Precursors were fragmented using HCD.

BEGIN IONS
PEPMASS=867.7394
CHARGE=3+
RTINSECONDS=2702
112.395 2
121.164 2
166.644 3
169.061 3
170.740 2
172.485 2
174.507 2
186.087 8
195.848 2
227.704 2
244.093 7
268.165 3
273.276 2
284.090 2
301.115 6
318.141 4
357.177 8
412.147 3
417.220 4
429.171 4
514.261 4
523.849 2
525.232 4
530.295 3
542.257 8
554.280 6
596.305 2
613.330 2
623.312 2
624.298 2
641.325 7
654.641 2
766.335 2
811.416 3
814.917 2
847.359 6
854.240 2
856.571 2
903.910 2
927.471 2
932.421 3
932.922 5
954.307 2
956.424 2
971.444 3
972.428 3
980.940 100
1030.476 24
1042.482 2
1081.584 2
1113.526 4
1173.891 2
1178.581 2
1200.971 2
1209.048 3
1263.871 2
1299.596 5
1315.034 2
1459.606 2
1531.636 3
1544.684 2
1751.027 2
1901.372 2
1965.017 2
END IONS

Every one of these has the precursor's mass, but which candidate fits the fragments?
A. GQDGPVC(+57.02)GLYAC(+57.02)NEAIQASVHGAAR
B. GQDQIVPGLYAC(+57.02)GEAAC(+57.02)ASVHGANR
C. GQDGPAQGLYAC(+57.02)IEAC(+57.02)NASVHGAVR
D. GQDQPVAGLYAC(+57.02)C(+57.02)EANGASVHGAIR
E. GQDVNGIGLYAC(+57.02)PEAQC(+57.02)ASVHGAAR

B, i.e. GQDQIVPGLYAC(+57.02)GEAAC(+57.02)ASVHGANR.

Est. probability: 0.99
Fragment matches: 169.061 b2-NH3 | 186.087 b2 | 244.093 internal QD | 268.165 internal PGL | 284.090 b3-NH3 | 301.115 b3 | 357.177 internal DQI | 412.147 b4-NH3 | 417.220 y4 | 429.171 b4 | 514.261 a5 | 525.232 b5-NH3 | 542.257 b5 | 554.280 y5 | 613.330 a6 | 623.312 b6-H2O | 624.298 b6-NH3 | 641.325 b6 | 811.416 y8 | 847.359 y16(2+) | 903.910 y17(2+) | 932.421 y18(2+) | 932.922 y18(2+) iso1 | 971.444 y9 | 972.428 y19-NH3(2+) | 980.940 y19(2+) | 1030.476 y20(2+) | 1042.482 y10 | 1113.526 y11 | 1299.596 y13 | 1459.606 y14